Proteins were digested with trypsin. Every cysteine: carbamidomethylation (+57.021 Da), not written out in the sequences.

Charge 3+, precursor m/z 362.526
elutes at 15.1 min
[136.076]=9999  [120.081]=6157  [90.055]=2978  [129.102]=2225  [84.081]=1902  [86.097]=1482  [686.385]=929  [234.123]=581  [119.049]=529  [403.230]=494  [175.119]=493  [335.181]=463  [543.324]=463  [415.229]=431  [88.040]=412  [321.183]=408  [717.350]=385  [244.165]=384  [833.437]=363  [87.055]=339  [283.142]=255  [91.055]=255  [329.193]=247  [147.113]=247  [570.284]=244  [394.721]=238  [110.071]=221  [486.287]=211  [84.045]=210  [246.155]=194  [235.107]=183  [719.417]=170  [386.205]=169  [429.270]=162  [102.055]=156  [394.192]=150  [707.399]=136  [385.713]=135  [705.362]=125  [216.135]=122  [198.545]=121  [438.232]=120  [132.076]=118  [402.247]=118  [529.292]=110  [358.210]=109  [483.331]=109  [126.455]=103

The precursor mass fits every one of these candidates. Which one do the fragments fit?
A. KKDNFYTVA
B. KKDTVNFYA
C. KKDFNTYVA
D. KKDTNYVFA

B: KKDTVNFYA.

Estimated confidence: 0.90
Marked peaks: 90.055 y1+ +A; 129.102 b2++ +KK; 686.385 b6+; 833.437 b7+ +F; 235.107 y2-H2O+; 335.181 b6-NH3++; 84.081 imm(K-NH3); 87.055 imm(N); 88.040 imm(D); 120.081 imm(F); 136.076 imm(Y)